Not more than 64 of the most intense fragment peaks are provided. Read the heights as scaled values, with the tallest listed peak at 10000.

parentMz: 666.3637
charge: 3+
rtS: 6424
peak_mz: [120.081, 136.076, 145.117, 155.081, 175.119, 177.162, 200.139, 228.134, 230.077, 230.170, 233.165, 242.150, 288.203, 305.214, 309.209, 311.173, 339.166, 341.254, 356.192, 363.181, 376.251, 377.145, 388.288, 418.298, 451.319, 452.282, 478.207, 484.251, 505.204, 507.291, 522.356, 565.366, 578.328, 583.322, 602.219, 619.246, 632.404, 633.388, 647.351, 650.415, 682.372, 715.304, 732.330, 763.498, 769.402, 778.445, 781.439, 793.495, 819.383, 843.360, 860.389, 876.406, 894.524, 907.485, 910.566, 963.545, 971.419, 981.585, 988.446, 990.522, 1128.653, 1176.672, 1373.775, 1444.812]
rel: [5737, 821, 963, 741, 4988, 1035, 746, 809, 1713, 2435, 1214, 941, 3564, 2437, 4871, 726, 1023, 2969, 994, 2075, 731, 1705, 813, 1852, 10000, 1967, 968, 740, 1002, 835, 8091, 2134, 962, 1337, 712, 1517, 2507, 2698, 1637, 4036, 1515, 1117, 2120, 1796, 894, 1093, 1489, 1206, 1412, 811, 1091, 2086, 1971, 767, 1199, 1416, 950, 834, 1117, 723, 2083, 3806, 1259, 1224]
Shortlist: {"NDFQNLQQVFLQAK[TMTpro]": 0.99}
Theoretical neutral mass: 1996.0703 Da; Precursor mass error: -0.5 ppm; Share of listed intensity explained: 42%; Backbone bonds with an ion: 12 of 13; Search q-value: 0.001; Organism: Mus musculus; Neutral mass: 1996.069 Da; Residues the ladder does not order: N1-D2
Fragment ions: 120.081 imm. F, 230.077 b2, 305.214 intact tag, 356.192 QNL internal, 377.145 b3, 451.319 y1, 484.251 QNLQ internal, 505.204 b4, 522.356 y2, 602.219 b5-NH3, 619.246 b5, 632.404 y3-H2O, 650.415 y3, 715.304 b6-NH3, 732.330 b6, 763.498 y4, 843.360 b7-NH3, 860.389 b7, 910.566 y5, 971.419 b8-NH3, 988.446 b8

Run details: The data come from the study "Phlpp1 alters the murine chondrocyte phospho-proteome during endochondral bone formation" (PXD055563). Sampled organism(s): Mus musculus. Proteolysis: trypsin. Data acquired on Orbitrap Fusion Lumos.